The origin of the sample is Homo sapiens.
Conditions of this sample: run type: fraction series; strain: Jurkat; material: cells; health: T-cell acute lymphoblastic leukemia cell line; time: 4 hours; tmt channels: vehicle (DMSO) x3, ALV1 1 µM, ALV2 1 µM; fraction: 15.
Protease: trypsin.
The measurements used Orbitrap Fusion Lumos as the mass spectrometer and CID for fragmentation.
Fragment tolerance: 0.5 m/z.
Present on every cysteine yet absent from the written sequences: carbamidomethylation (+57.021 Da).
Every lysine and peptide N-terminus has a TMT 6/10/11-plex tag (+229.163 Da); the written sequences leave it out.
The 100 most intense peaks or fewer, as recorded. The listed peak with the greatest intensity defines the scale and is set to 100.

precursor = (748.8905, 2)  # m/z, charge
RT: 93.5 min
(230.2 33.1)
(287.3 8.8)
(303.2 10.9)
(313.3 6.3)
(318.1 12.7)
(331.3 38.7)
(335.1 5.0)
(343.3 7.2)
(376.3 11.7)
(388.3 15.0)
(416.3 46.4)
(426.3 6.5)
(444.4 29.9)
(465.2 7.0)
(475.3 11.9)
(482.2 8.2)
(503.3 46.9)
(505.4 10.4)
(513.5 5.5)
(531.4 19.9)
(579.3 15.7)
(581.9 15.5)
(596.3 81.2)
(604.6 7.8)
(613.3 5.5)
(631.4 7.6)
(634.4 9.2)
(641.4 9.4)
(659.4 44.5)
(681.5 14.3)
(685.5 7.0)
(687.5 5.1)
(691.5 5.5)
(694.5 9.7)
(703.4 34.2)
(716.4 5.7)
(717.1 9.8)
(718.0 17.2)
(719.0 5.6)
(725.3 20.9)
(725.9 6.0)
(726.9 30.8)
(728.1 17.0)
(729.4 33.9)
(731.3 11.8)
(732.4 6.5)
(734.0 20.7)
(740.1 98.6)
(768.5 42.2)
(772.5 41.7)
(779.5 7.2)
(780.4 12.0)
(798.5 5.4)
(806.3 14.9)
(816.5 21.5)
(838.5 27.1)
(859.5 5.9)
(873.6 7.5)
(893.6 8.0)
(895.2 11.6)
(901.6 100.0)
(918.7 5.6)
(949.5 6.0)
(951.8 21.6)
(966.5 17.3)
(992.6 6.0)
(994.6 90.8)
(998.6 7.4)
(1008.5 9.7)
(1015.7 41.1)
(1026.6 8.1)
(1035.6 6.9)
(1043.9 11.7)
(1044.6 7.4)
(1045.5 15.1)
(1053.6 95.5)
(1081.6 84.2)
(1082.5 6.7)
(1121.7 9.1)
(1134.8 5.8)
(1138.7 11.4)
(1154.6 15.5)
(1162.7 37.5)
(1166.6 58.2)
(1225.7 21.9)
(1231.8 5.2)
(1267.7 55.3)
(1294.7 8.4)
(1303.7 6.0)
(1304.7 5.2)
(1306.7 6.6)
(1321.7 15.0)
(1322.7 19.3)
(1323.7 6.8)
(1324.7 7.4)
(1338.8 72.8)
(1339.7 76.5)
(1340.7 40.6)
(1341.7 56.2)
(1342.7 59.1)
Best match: TISQLENFCR, probability 99%
Modified residues: only the fixed ones; Calculated monoisotopic mass: 1495.7656 Da; Precursor error: +0.6 ppm; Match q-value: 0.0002; Observed mass: 1495.766 Da; Stretches of unproven order: none
Peak identities: 303.2 is a1, 318.1 is y2-NH3, 331.3 is b1, 335.1 is y2, 416.3 is a2, 426.3 is b2-H2O, 444.4 is b2, 465.2 is y3-NH3, 482.2 is y3, 503.3 is a3, 513.5 is b3-H2O, 531.4 is b3, 579.3 is y4-NH3, 596.3 is y4, 631.4 is a4, 641.4 is b4-H2O, 659.4 is b4, 725.3 is y5, 740.1 is precursor-H2O^2, 772.5 is b5, 838.5 is y6, 873.6 is a6, 901.6 is b6, 949.5 is y7-NH3, 966.5 is y7, 998.6 is b7-NH3, 1015.7 is b7, 1035.6 is y8-H2O, 1053.6 is y8, 1134.8 is a8, 1162.7 is b8, 1166.6 is y9, 1294.7 is a9, 1322.7 is b9, 1323.7 is b9 M+1